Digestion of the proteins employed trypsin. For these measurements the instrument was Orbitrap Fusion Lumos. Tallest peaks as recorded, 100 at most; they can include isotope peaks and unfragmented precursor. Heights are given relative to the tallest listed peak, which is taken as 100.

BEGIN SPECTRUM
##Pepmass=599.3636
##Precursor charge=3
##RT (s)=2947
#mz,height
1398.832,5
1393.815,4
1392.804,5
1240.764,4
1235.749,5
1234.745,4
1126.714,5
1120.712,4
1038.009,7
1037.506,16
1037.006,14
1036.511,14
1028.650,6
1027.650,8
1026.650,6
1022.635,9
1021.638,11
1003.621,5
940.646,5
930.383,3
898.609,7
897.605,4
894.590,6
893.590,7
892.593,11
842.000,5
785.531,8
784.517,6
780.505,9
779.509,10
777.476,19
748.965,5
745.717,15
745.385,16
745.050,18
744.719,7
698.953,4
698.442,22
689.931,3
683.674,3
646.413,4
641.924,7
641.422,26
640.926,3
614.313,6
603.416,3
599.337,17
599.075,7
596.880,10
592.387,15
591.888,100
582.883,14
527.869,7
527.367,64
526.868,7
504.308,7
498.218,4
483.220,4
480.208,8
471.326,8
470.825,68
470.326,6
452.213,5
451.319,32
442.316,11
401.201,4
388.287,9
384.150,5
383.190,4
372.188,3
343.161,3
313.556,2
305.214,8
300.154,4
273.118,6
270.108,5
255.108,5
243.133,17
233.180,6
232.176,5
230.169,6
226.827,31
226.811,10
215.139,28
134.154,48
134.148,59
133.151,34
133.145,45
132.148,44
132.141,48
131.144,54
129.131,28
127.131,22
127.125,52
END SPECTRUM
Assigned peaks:
- 451.32: y1
- 442.32: y2++
- 940.65: y3
- 470.83: y3++
- 527.37: y4++
- 591.89: y5++
- 641.42: y6++
- 698.44: y7++
- 748.97: y8++
- 777.48: y9++
- 842.00: y10++
- 243.13: b2
- 300.15: b3
- 401.20: b4
- 614.31: b6
- 582.88: y5-H2O++
- 689.93: y7-NH3++
- 383.19: b4-H2O
- 498.22: b5-NH3
- 215.14: a2
- 255.11: GTN-H2O internal
- 273.12: GTN internal
- 343.16: NVE internal
- 372.19: GTNV internal
- 603.42: LGK(tmtpro) internal
- 305.21: cleaved tag
- 127.13: reporter
- 127.13: reporter
- 129.13: reporter
- 131.14: reporter
- 132.14: reporter
- 132.15: reporter
- 133.15: reporter
- 133.15: reporter
- 134.15: reporter
- 134.15: reporter
- 471.33: y3++ isotope
- 527.87: y4++ isotope
- 592.39: y5++ isotope
- 641.92: y6++ isotope
Best hit: LEGTNVELGK(tmtpro)K(tmtpro) (prob. 99%)
Mods: a TMTpro tag on K10 and a TMTpro tag on K11 | Calculated mass: 1795.0700 Da | Precursor error: -0.6 ppm | Matched intensity: 69% | Bond coverage: 10 of 10 | From protein: Succinate--CoA ligase [ADP-forming] subunit beta (sucC, Q6MGW1) | Organism: Bdellovibrio bacteriovorus | Measured neutral mass: 1795.069 Da